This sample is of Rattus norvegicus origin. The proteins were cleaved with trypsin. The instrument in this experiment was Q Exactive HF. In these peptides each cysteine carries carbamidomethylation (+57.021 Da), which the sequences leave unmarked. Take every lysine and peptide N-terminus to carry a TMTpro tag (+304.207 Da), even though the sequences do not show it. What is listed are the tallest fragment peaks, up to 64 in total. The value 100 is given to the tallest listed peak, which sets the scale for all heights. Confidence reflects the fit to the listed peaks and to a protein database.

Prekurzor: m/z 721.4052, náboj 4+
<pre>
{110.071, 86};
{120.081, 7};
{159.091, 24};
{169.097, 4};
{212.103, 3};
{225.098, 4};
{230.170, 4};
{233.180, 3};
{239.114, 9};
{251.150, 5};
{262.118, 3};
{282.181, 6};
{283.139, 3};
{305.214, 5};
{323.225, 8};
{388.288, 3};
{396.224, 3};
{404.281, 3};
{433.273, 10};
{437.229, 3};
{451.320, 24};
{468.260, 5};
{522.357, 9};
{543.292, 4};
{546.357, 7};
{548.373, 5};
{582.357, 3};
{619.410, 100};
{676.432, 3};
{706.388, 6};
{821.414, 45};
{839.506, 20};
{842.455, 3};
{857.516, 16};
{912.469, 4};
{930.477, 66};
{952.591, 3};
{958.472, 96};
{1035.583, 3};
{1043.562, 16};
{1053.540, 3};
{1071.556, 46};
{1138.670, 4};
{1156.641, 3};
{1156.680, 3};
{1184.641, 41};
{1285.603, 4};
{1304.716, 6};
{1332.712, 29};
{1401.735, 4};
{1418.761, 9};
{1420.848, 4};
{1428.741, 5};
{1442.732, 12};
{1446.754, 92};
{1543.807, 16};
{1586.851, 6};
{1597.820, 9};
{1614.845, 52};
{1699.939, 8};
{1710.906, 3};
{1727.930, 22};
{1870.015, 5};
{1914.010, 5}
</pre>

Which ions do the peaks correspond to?
451.320 y1; 522.357 y2; 619.410 y3; 857.516 y5; 1156.680 y7; 433.273 b1; 546.357 b2; 706.388 b3; 821.414 b4; 958.472 b5; 1071.556 b6; 1184.641 b7; 839.506 y5-H2O; 952.591 y6-H2O; 1138.670 y7-H2O; 1053.540 b6-H2O; 930.477 a5; 1043.562 a6; 1156.641 a7; 169.097 int. PA; 212.103 int. NP; 239.114 int. HT; 251.150 int. HI; 262.118 int. FN; 282.181 int. PAI; 283.139 int. NPA; 396.224 int. NPAI; 437.229 int. WIH; 468.260 int. PAIW; 110.071 Imm-H; 120.081 Imm-F; 159.091 Imm-W; 305.214 intact tag

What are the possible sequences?
QLCDHILFNPAIWIHTPAK (high)

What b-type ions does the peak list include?
b1, b2, b3, b4, b5, b6 and b7.